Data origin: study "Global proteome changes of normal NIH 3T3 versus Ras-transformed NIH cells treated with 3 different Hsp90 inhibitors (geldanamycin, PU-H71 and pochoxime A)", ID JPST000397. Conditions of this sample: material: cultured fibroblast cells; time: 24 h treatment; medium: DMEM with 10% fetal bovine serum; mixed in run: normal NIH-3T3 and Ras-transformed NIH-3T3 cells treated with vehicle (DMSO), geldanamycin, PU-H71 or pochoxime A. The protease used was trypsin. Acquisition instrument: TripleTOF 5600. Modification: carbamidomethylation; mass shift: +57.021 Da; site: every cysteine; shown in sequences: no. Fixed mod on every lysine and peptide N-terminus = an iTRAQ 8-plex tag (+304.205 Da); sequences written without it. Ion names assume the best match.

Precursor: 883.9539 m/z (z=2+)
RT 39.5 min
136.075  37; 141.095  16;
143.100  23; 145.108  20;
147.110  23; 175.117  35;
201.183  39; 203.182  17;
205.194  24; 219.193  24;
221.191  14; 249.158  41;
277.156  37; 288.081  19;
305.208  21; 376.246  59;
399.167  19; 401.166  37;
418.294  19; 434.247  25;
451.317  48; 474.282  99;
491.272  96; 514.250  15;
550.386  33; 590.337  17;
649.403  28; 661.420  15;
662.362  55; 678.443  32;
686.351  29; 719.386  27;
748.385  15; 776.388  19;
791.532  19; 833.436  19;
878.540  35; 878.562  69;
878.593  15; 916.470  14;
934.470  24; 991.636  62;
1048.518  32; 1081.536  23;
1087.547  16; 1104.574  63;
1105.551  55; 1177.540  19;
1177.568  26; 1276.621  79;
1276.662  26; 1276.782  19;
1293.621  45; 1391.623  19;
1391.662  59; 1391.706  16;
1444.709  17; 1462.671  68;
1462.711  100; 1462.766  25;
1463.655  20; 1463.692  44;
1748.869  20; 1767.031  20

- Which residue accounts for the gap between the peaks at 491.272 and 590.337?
  Delta = 99.065; match: valine (V) (residue mass 99.068).

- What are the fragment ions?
  y1 (175.117), y3 (474.282), y5 (686.351), y6 (833.436), y8 (1048.518), y9 (1177.568), y10 (1276.621), y11 (1391.662), b1 (376.246), b2 (491.272), b3 (590.337), b4 (719.386), b6 (934.470), b7 (1081.536), b9 (1293.621), b6-H2O (916.470), b10-NH3 (1462.671), intact tag (305.208)

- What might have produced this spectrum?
  * ADVESQFPDWIR: 0.99

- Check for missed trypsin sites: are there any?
  There are none.